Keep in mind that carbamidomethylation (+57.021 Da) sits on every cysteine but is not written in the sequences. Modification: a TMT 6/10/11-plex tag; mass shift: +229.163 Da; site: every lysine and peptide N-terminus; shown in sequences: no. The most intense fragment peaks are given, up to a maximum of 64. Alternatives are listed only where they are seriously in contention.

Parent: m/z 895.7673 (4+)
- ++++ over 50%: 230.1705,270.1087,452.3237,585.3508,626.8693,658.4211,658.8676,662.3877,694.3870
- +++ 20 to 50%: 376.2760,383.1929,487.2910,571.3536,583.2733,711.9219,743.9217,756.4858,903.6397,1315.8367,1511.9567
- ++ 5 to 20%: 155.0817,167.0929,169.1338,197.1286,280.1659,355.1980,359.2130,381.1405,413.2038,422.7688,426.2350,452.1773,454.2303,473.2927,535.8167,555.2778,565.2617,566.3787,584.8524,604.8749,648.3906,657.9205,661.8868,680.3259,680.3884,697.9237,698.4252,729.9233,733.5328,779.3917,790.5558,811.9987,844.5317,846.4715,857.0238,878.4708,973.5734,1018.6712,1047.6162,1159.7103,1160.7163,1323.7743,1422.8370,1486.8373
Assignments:
y1+ 376.2760
y2+ 733.5328
y3+ 790.5558
y4+ 903.6397
y4++ 452.3237
y5+ 1018.6712
y6++ 566.3787
y8+ 1315.8367
y8++ 658.4211
y10+ 1511.9567
y10++ 756.4858
y12+++ 571.3536
y16++ 1047.6162
b1+ 359.2130
b3+ 844.5317
b3++ 422.7688
b4+ 973.5734
b4++ 487.2910
b5++ 535.8167
b6++ 585.3508
b7++ 658.8676
b8++ 694.3870
b9+ 1486.8373
b9++ 743.9217
b12++ 878.4708
y11-H2O++ 811.9987
b8-CH4SO+ 1323.7743
b9-CH4SO+ 1422.8370
internal PG 155.0817
internal PV-CO 169.1338
internal PV 197.1286
internal PGD 270.1087
internal PGDL 383.1929
internal PSLD 413.2038
internal PGDLA 454.2303
internal PGDLAE 583.2733
whole tag 230.1705
Top hit: EQKEPVM(ox)AVPGDLAEPVPSLDLGKK
Certainty: very high
PTMs: oxidation on M7
Elemental formula: C149[13C]16H275N33[15N]4O47S
Calculated mass: 3579.0405 Da
Intensity explained: 70%
Backbone bonds with an ion: 18 of 24
Protein's organism: Mus musculus
Precursor neutral mass: 3579.040 Da
Residues whose order the peaks leave open: Q2-K3, P10-D12, A14-E15, P16-V17, P18-S19

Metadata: Source organism: Mus musculus. Sample conditions: strain: C57BL/6 background; material: tibialis anterior muscle; health: mixed: healthy and Duchenne muscular dystrophy models; time: 16 weeks of age; multiplexed genotypes: wild type, mdx, mdx52 (3 mice each); fraction: IEF fraction 50. Protein digestion was performed with trypsin. Mass spectrometer: Q Exactive. Fragmentation method: HCD.